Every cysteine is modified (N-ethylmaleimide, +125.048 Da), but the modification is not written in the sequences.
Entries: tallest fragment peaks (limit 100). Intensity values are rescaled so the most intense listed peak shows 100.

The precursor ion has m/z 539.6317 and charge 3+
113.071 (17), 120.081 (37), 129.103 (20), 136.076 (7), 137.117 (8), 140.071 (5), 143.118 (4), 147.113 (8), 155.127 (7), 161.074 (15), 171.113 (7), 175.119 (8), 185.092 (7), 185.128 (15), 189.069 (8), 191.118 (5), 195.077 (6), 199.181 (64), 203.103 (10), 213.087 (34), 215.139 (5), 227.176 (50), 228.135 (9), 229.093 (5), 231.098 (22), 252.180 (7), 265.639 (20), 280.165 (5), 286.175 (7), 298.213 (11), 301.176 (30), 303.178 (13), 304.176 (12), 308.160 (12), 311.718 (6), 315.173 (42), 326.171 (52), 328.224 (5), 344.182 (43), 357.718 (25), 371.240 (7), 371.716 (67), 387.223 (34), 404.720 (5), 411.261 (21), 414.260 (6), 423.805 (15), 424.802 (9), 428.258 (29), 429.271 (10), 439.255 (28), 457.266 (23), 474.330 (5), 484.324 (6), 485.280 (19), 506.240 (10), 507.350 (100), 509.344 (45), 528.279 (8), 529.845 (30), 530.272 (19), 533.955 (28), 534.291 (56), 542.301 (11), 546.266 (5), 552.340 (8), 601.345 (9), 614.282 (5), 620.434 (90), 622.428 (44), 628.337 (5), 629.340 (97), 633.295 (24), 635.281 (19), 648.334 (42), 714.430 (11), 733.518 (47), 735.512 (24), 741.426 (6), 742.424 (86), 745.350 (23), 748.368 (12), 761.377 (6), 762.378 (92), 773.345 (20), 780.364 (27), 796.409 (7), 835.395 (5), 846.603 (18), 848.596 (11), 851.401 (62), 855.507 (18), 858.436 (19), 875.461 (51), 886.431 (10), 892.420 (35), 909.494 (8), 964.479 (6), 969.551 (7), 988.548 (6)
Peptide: HR(+10.01)PEVILNNFTTR(+10.01)
How sure: 99%
Alternative assignments: none
Calculated monoisotopic mass: 1615.8698 Da
Precursor error: +2.2 ppm
Explained intensity: 43%
Source protein: Probable ribosome production factor 1 (CG6712, Q9VKB4)
Residues: 285-297
Neutral mass: 1615.873 Da
Matched peaks:
* 185.128 = y1
* 286.175 = y2
* 387.223 = y3
* 534.291 = y4
* 648.334 = y5
* 762.378 = y6
* 875.461 = y7
* 988.548 = y8
* 304.176 = b2
* 530.272 = b4
* 265.639 = b4++
* 629.340 = b5
* 315.173 = b5++
* 742.424 = b6
* 371.716 = b6++
* 855.507 = b7
* 428.258 = b7++
* 969.551 = b8
* 485.280 = b8++
* 542.301 = b9++
* 745.350 = y6-NH3
* 858.436 = y7-NH3
* 601.345 = a5
* 714.430 = a6
* 533.955 = prec-NH3+++
* 308.160 = internal-PEV-H2O
* 326.171 = internal-PEV
* 439.255 = internal-PEVI
* 552.340 = internal-PEVIL
* 120.081 = immonium F

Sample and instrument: The sample was obtained from Drosophila melanogaster. Conditions of this sample: strain: S2R+; material: cells; silac mix: Hakai knockdown (heavy) vs lacZ control knockdown (light), forward. The digestion used trypsin. The measurements used Q Exactive Plus as the mass spectrometer and HCD for fragmentation.